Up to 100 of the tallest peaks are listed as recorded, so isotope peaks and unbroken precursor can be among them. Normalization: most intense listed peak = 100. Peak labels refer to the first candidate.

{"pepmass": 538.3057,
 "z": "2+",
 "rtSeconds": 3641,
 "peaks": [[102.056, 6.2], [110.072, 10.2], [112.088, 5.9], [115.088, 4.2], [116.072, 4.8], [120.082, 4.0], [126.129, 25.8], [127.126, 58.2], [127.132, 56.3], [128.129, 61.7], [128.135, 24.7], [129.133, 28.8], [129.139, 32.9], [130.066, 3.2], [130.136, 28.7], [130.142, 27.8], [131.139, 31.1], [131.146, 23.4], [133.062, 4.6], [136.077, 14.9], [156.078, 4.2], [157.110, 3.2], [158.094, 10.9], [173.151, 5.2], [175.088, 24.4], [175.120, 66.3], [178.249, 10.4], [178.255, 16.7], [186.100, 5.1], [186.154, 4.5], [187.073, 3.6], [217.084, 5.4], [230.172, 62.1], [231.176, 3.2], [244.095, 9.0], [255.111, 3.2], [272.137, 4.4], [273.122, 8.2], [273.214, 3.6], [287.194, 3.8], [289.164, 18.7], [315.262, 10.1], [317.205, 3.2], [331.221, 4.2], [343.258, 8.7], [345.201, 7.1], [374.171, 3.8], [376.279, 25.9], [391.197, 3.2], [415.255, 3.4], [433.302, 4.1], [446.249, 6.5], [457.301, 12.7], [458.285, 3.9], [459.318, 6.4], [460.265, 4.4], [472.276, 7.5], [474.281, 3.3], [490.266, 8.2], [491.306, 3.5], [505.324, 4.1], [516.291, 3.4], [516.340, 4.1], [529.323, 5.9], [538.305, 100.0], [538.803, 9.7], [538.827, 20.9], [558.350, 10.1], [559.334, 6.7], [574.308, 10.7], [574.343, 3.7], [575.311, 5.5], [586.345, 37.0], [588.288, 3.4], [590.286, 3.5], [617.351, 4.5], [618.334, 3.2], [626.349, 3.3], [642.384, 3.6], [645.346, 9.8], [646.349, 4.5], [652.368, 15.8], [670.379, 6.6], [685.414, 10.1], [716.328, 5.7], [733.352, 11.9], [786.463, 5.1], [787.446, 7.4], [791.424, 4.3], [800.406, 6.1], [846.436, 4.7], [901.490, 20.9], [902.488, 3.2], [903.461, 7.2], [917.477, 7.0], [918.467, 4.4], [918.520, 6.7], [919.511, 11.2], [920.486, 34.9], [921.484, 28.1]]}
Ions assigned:
ion	m/z
y_1+ +R	175.120
y_3+ +TD	391.197
y_4+ +V	490.266
y_6+ +NE	733.352
b_1+ +(+229.16)-I	343.258
b_2+ +N	457.301
b_3+ +E	586.345
b_4+ +V	685.414
b_5+ +T	786.463
b_6+ +D	901.490
y_1-H2O+	157.110
y_1-NH3+	158.094
y_2-H2O+	272.137
y_2-NH3+	273.122
y_3-NH3+	374.171
y_6-NH3+	716.328
a_1+	315.262
a_3+	558.350
p++	538.305
imm E	102.056
imm R-NH3	112.088
tag ion	230.172
reporter	126.129
reporter	127.126
reporter	127.132
reporter	128.129
reporter	128.135
reporter	129.133
reporter	129.139
reporter	130.136
reporter	130.142
reporter	131.139
reporter	131.146
tag ion M+1	231.176
p++ M+1	538.803
b_6+ M+1	902.488
Candidate sequences:
  (+229.16)-INEVTDR: near certain
Elemental formula: C42[13C]4H79N12[15N]O16
Calculated monoisotopic mass: 1074.5872 Da
Mass error: +8.9 ppm
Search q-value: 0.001
Source protein: Putative serine protein kinase, PrkA (Dhaf_3006, B8FYV6)
Protein's organism: Desulfitobacterium hafniense
Stretches of unproven order: none

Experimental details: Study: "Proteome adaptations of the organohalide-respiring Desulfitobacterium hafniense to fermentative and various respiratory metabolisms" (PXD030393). Sample: Desulfitobacterium hafniense DCB-2. Sample conditions: strain: DCB-2; material: cells; extract: OFF-Gel peptide fraction; fraction: 01. Protease used: trypsin. Note that the data were acquired on Orbitrap Fusion Lumos with HCD fragmentation.